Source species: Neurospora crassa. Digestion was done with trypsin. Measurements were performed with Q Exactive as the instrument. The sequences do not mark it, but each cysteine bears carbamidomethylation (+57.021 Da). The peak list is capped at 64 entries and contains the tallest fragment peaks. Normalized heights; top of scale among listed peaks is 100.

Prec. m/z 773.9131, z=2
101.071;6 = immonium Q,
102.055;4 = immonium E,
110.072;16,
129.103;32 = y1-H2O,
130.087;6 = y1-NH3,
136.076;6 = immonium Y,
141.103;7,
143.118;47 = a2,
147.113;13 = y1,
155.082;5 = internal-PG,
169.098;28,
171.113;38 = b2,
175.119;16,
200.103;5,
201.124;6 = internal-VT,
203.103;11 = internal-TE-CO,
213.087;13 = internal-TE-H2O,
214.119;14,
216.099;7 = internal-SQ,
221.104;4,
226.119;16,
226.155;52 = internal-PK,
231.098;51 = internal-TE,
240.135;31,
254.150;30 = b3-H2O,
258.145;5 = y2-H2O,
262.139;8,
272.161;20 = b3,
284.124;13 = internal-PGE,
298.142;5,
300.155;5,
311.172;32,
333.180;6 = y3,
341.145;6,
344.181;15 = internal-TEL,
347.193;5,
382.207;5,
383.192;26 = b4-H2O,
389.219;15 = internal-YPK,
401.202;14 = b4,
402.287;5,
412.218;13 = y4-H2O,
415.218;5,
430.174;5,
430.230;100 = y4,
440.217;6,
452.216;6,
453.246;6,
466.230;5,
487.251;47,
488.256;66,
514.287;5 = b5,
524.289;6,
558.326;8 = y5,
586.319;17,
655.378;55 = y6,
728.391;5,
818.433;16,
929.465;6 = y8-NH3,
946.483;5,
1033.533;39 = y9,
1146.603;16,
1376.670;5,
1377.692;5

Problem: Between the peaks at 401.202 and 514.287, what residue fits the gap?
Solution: Subtraction gives 113.085, which matches the residue mass of leucine or isoleucine (L/I) (113.084).

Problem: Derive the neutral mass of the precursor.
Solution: Take the m/z, subtract 1.00728, multiply what remains by 2, and you get 1545.812 Da.

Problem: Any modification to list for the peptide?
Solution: No reportable modification.

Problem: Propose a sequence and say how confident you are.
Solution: AVTELSQYPKPGEK
Match confidence: high
Not ruled out: none close

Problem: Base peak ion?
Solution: At m/z 430.230 the ion is y4, which denotes the last 4 residues (PGEK), charge 1+.

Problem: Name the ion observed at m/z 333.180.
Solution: mz=333.180; ion=y3; description=the last 3 residues (GEK), charge 1+

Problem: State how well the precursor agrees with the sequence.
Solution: The m/z calculates to 773.9092, so the error is +5.0 ppm.